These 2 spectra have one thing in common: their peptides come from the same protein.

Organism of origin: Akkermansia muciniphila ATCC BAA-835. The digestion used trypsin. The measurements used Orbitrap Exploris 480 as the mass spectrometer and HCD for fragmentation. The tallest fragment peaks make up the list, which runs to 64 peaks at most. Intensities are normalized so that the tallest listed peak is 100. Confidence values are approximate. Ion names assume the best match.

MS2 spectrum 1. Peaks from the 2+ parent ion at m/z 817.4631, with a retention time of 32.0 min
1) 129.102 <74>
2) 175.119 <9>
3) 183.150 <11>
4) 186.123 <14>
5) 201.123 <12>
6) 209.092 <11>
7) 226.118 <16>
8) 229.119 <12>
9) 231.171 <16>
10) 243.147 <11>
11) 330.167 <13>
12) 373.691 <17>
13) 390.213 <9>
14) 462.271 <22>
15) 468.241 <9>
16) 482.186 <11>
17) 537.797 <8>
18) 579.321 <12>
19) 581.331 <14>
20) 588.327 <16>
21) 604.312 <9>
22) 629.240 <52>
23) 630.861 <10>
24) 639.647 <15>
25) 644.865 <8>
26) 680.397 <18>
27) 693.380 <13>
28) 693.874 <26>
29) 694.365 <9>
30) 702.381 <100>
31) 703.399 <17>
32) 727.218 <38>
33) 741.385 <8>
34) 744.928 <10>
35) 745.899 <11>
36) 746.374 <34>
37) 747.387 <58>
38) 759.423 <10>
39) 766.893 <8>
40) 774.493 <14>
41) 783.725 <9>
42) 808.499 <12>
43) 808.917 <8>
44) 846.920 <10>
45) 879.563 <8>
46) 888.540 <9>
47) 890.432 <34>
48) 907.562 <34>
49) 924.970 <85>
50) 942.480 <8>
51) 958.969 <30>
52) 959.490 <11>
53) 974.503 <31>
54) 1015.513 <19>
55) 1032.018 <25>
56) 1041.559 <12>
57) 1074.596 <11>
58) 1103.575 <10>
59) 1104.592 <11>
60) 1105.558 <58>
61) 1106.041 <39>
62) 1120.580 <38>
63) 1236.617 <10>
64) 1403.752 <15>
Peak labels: 231.171 is y2+, 462.271 is b4+, 774.493 is b7+, 888.540 is b8+, 1074.596 is b10+, 537.797 is b10++, 588.327 is b11++, 644.865 is b12++, 1403.752 is b13+, 702.381 is b13++, 579.321 is b11-H2O++, 693.380 is b13-H2O++, 693.874 is b13-NH3++, 330.167 is int TLD
Match: KAYVKLANGETLDLV
Est. probability: 0.99

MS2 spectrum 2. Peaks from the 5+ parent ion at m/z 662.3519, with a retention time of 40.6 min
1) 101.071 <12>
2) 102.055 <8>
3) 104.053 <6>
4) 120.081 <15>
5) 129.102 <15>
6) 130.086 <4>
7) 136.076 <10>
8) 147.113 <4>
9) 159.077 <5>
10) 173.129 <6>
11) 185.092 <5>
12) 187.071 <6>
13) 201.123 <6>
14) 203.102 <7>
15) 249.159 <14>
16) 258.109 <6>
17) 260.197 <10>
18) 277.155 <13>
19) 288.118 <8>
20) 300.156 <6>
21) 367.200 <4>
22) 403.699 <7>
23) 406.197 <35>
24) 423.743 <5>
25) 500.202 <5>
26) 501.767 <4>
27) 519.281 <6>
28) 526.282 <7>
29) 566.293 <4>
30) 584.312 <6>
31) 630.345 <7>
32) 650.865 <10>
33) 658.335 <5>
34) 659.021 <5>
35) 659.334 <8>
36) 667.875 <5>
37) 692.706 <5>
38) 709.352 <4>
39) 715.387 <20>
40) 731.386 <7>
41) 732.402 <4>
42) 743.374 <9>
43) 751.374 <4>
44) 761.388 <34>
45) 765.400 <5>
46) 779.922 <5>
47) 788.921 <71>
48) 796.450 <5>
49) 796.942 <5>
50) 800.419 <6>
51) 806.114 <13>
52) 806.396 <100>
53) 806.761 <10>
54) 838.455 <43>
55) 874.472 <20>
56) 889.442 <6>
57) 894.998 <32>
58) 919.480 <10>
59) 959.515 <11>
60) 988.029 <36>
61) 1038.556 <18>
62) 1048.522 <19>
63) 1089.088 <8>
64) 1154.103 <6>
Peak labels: 147.113 is y1+, 260.197 is y2+, 650.865 is y11++, 715.387 is y12++, 788.921 is y13++, 526.282 is y13+++, 838.455 is y14++, 894.998 is y15++, 959.515 is y16++, 988.029 is y17++, 659.021 is y17+++, 1038.556 is y18++, 692.706 is y18+++, 1089.088 is y19++, 201.123 is b2+, 630.345 is b6+, 761.388 is b7+, 874.472 is b8+, 501.767 is b9++, 566.293 is b10++, 129.102 is y1-H2O+, 130.086 is y1-NH3+, 779.922 is y13-H2O++, 743.374 is b7-H2O+, 658.335 is b12-H2O++, 173.129 is a2+, 159.077 is int TG, 185.092 is int TT-H2O, 187.071 is int GE, 203.102 is int TT, 258.109 is int QE, 288.118 is int TGE, 300.156 is int GEL, 101.071 is Imm-Q, 102.055 is Imm-E, 104.053 is Imm-M, 120.081 is Imm-F
Match: ISEKATMLQETTGELVFEVDRDANKIEIK
Est. probability: 0.99

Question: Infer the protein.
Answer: Large ribosomal subunit protein uL23 (rplW, B2UMT8).

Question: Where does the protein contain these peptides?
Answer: ISEKATMLQETTGELVFEVDRDANKIEIK (13-41), KAYVKLANGETLDLV (80-94).

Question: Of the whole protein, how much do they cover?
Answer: Covered residues: 44/94 (47%).